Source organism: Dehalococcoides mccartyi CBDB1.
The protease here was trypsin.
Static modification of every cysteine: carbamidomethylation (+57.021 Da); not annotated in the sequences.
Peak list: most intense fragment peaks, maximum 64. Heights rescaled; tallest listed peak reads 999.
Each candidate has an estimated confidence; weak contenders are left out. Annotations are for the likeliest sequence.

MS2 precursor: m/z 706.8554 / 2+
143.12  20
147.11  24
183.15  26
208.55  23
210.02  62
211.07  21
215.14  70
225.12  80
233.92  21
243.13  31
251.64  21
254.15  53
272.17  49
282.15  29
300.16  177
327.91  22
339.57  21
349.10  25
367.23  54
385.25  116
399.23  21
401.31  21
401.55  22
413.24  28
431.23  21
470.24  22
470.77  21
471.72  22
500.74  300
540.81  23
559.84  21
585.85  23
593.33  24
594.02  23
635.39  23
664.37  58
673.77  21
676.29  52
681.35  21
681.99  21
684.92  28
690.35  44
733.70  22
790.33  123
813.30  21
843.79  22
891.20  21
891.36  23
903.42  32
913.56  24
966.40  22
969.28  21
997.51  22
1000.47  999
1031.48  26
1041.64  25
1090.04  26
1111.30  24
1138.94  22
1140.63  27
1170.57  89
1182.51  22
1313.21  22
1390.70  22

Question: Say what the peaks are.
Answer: {"676.29": "y5", "790.33": "y6", "903.42": "y7", "1000.47": "y8", "500.74": "y8²⁺", "1170.57": "y10", "243.13": "b2", "300.16": "b3", "413.24": "b4", "225.12": "b2-H2O", "282.15": "b3-H2O", "215.14": "a2", "385.25": "a4"}

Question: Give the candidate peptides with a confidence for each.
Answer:
1. ELGLPLNEENER	0.99

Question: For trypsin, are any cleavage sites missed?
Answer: It has none.

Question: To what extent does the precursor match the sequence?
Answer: Since the calculated m/z is 706.8544, the error works out to +1.4 ppm.

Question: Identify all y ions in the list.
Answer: y5, y6, y7, y8 and y10.